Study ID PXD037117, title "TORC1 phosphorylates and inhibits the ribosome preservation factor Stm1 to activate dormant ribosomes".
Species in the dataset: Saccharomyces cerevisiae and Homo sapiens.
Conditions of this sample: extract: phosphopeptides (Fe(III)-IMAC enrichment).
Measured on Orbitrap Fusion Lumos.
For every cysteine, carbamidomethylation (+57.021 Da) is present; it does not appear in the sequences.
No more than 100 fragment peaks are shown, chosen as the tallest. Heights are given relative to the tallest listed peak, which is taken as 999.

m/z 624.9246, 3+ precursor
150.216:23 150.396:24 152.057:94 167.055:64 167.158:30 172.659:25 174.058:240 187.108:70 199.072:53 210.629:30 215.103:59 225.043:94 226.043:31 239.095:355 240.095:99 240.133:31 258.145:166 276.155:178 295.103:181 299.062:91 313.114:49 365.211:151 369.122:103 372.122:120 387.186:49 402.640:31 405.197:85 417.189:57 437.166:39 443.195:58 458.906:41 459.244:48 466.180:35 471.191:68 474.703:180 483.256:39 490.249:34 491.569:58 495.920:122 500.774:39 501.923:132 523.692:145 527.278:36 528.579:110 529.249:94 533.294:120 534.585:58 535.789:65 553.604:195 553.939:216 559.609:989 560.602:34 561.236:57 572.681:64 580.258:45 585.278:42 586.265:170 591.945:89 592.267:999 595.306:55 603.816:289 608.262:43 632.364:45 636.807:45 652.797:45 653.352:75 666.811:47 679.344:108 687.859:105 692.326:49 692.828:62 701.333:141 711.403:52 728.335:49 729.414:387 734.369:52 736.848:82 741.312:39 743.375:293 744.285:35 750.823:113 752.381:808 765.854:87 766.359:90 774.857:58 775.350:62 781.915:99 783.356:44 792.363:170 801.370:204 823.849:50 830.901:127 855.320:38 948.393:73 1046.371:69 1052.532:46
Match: [Acetyl]-MES[Phospho]VHS[Phospho]RDPVKEEK
Conf.: very strong, 99%
Not ruled out: none
Mods: acetylation on the N-terminus, phosphorylation on S3 and phosphorylation on S6
Calculated mass: 1871.7526 Da
Precursor error: -0.3 ppm
Cleavages seen: 8 of 13
Observed mass: 1871.752 Da
Residues the ladder does not order: E2-V4, H5-S6, R7-D8, E13-K14
Peak labels:
276.155: y2
405.197: y3
533.294: y4
632.364: y5
729.414: y6
365.211: y6²⁺
500.774: y8²⁺
652.797: y10²⁺
174.058: b1
572.681: b8²⁺
258.145: y2-H2O
387.186: y3-H2O
711.403: y6-H2O
603.816: y10-H3PO4²⁺
653.352: y11-H3PO4²⁺
736.848: y12-H3PO4²⁺
801.370: y13-H3PO4²⁺
372.122: b3-H3PO4
471.191: b4-H3PO4
466.180: b7-H3PO4²⁺
1046.371: b8-H3PO4
523.692: b8-H3PO4²⁺
855.320: b13-NH3²⁺
592.267: parent-H3PO4³⁺